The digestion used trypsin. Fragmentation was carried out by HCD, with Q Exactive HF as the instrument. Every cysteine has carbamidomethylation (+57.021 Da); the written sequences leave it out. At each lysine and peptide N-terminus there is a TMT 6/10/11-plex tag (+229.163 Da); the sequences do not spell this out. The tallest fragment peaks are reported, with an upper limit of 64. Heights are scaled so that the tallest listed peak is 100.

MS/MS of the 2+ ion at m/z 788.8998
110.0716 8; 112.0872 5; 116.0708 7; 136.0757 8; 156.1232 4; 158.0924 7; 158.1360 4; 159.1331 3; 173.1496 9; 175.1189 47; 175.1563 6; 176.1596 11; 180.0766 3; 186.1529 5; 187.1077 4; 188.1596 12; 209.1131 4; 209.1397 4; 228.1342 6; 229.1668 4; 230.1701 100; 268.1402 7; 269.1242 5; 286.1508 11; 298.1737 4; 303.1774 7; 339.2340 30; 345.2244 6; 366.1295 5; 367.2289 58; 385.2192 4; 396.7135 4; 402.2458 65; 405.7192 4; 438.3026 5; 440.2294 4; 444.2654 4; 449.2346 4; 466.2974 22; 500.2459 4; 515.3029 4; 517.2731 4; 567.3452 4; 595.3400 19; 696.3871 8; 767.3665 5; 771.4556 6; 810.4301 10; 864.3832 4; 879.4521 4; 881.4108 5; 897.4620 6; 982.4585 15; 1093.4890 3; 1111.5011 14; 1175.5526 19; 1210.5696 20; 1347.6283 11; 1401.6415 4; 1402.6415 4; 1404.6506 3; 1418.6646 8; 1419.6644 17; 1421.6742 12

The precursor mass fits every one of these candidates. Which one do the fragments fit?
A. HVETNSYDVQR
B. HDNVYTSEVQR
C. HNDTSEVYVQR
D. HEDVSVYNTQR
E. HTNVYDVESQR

Final answer: A, HVETNSYDVQR. The matched b and y ions number 18 for A, 6 for B, 6 for C, 4 for D and 4 for E.

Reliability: 99%
Ions assigned:
175.1189 → y1
303.1774 → y2
402.2458 → y3
517.2731 → y4
767.3665 → y6
881.4108 → y7
982.4585 → y8
1111.5011 → y9
1210.5696 → y10
367.2289 → b1
466.2974 → b2
595.3400 → b3
696.3871 → b4
810.4301 → b5
405.7192 → b5^2
897.4620 → b6
449.2346 → b6^2
1175.5526 → b8
158.0924 → y1-17
286.1508 → y2-17
385.2192 → y3-17
500.2459 → y4-17
864.3832 → y7-17
1093.4890 → y9-18
396.7135 → b5-18^2
879.4521 → b6-18
440.2294 → b6-18^2
339.2340 → a1
438.3026 → a2
567.3452 → a3
228.1342 → internal VQ
366.1295 → internal SYD
110.0716 → imm. H
112.0872 → imm. R-17
136.0757 → imm. Y
230.1701 → intact tag